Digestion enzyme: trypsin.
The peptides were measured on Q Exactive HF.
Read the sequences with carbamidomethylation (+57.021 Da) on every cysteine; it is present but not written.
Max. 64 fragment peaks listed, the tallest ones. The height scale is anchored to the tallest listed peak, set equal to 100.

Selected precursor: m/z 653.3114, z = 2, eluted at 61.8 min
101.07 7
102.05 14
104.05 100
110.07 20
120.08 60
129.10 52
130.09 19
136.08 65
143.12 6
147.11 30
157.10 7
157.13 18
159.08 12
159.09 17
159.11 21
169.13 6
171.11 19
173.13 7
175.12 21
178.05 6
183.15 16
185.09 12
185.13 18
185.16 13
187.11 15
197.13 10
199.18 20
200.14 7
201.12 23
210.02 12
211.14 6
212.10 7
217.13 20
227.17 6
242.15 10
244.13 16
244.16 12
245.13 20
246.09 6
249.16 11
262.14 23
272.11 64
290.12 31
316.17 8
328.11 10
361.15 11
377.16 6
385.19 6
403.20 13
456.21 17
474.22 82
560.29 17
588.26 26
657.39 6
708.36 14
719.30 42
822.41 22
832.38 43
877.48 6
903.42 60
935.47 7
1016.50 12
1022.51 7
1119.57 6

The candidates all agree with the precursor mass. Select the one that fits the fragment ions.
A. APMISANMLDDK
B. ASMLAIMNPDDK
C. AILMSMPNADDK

Select B (ASMLAIMNPDDK). Matched b and y ion counts: 3 for A, 12 for B and 4 for C.

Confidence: near certain
Peak assignments: y(1) at 147.11, y(2) at 262.14, y(3) at 377.16, y(4) at 474.22, y(5) at 588.26, y(6) at 719.30, y(7) at 832.38, y(8) at 903.42, y(9) at 1016.50, b(2) at 159.08, b(3) at 290.12, b(4) at 403.20, y(1)-H2O at 129.10, y(1)-NH3 at 130.09, y(2)-H2O at 244.13, b(3)-H2O at 272.11, b(4)-H2O at 385.19, int(LA-CO) at 157.13, int(LA) at 185.13, int(NP) at 212.10, int(ML-CO) at 217.13, int(ML) at 245.13, int(MN) at 246.09, int(PDD) at 328.11, Imm-M at 104.05